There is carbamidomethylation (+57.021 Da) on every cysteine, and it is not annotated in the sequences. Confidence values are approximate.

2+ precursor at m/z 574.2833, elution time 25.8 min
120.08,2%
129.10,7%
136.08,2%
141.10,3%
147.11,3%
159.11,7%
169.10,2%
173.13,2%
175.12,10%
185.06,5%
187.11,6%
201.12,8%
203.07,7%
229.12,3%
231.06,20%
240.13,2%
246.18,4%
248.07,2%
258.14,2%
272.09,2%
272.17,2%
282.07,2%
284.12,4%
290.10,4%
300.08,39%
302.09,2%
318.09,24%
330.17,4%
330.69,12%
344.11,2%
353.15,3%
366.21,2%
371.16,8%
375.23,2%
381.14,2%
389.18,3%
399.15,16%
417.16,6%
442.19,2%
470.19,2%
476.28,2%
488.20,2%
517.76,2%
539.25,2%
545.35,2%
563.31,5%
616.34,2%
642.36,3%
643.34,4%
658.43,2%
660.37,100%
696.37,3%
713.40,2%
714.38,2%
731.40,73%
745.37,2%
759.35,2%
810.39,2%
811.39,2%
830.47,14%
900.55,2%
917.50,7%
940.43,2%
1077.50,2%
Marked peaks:
| m/z | ion |
|---|---|
| 141.10 | int. AP-CO |
| 159.11 | int. SV-CO |
| 169.10 | int. AP |
| 173.13 | int. TV-CO |
| 175.12 | y1 |
| 187.11 | int. SV |
| 201.12 | int. TV |
| 203.07 | a2 |
| 231.06 | b2 |
| 240.13 | int. SVA-H2O |
| 258.14 | int. SVA |
| 290.10 | a3 |
| 300.08 | b3-H2O |
| 318.09 | b3 |
| 330.69 | y6 2+ |
| 366.21 | y7 2+ |
| 375.23 | y3 |
| 399.15 | b4-H2O |
| 417.16 | b4 |
| 470.19 | b5-H2O |
| 476.28 | y4 |
| 488.20 | b5 |
| 563.31 | y5 |
| 642.36 | y6-H2O |
| 643.34 | y6-NH3 |
| 660.37 | y6 |
| 713.40 | y7-H2O |
| 714.38 | y7-NH3 |
| 731.40 | y7 |
| 830.47 | y8 |
| 917.50 | y9 |
Proposed sequence: DDSVAPSTTVR - 0.99
PTMs: none | Precursor mass error: +0.3 ppm | Bond coverage: 8 of 10 | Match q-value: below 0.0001 | Protein: Hephaestin (cp, A0A8C4EIT7) | Neutral mass: 1146.552 Da | Order not fixed by the main ion series: T9-V10

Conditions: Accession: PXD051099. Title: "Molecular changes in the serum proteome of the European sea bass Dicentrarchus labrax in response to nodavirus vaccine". Species of origin: Dicentrarchus labrax. Sample conditions: material: blood serum. Digestion: trypsin. Note that the instrument was Orbitrap Exploris 480.